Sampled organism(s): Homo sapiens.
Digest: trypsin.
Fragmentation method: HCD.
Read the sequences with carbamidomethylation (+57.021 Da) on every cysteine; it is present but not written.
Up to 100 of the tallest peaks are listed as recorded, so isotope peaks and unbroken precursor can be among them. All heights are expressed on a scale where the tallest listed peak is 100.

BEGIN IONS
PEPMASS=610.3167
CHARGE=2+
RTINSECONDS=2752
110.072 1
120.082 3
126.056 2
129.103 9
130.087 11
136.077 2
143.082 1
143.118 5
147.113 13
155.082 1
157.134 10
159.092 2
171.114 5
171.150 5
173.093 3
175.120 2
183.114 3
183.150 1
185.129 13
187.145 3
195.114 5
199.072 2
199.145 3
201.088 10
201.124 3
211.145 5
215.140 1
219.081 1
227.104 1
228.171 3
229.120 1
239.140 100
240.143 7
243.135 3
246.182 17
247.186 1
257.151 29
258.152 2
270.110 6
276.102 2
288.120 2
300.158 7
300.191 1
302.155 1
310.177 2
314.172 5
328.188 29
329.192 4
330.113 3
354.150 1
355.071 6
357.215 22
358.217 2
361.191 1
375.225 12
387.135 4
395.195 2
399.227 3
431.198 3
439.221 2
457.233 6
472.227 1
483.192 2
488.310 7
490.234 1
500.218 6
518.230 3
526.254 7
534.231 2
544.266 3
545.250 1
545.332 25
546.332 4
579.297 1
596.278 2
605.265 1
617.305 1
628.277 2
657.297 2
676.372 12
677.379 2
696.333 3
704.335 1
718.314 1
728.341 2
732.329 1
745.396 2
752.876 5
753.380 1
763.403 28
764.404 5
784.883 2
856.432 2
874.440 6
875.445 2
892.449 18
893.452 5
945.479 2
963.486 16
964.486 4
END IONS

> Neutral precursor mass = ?
That works out to 1218.619 Da: (m/z − 1.00728) × 2.

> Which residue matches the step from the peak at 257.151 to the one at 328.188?
The difference is 71.037, which corresponds to alanine (A), residue mass 71.037.

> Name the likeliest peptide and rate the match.
(ac)-TLAESMGIEVK (confidence 99%)

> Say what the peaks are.
y1 = 147.113, y2 = 246.182, y3 = 375.225, y4 = 488.310, y5 = 545.332, y6 = 676.372, y7 = 763.403, y8 = 892.449, y9 = 963.486, b2 = 257.151, b3 = 328.188, b4 = 457.233, b5 = 544.266, b7 = 732.329, y1-H2O = 129.103, y1-NH3 = 130.087, y2-H2O = 228.171, y3-H2O = 357.215, y7-H2O = 745.396, y8-H2O = 874.440, y9-H2O = 945.479, b2-H2O = 239.140, b3-H2O = 310.177, b4-H2O = 439.221, b5-H2O = 526.254, b6-H2O = 657.297, a3 = 300.191, a7 = 704.335, int(GI-CO) = 143.118, int(LA-CO) = 157.134, int(GI) = 171.114, int(AE-CO) = 173.093, int(LA) = 185.129, int(AE) = 201.088, int(EV-CO) = 201.124, int(IE-CO) = 215.140, int(SM) = 219.081, int(EV) = 229.120, int(IE) = 243.135, int(AES-H2O) = 270.110, int(SMG) = 276.102, int(AES) = 288.120, int(GIE) = 300.158, int(MGI) = 302.155, int(LAE) = 314.172, int(GIEV) = 399.227, int(MGIE) = 431.198, b2-H2O iso1 = 240.143, y2 iso1 = 247.186, b2 iso1 = 258.152, b3 iso1 = 329.192, y3-H2O iso1 = 358.217, y5 iso1 = 546.332, y6 iso1 = 677.379, y7 iso1 = 764.404, y8-H2O iso1 = 875.445, y8 iso1 = 893.452, y9 iso1 = 964.486

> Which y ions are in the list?
y1, y2, y3, y4, y5, y6, y7, y8 and y9.

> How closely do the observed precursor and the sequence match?
m/z (calc) = 610.3156; error = +1.8 ppm.